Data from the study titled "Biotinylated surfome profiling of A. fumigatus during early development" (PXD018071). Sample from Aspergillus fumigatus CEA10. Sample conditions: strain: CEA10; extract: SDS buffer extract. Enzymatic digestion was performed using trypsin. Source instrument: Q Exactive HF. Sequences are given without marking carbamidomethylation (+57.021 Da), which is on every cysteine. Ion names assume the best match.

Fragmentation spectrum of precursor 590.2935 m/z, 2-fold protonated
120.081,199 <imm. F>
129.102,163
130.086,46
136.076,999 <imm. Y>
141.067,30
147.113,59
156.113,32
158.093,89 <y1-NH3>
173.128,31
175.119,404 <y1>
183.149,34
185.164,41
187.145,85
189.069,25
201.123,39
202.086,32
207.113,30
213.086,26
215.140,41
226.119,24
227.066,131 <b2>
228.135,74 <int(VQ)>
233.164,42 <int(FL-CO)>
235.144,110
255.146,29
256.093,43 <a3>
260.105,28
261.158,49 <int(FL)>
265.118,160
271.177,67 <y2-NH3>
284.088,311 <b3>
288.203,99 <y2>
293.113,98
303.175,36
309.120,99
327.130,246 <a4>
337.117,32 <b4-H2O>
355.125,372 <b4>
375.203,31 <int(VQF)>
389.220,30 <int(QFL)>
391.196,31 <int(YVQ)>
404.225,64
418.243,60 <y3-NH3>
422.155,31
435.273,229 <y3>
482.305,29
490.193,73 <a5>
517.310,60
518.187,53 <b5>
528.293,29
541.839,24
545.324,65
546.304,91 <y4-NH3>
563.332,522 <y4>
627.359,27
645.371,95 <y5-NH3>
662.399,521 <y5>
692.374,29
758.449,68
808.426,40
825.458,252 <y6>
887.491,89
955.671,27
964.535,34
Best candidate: (-17.03)-QDGAYVQFLR [99%]
Share of listed intensity explained: 73%; Backbone bonds with an ion: 8 of 9; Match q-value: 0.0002; Organism: Aspergillus fumigatus
Further peaks fit a co-eluting peptide: YEELQITAGR [z=2] - b2 293.113, y4 404.225, b3 422.155, y5 517.310, y7 758.449, y8 887.491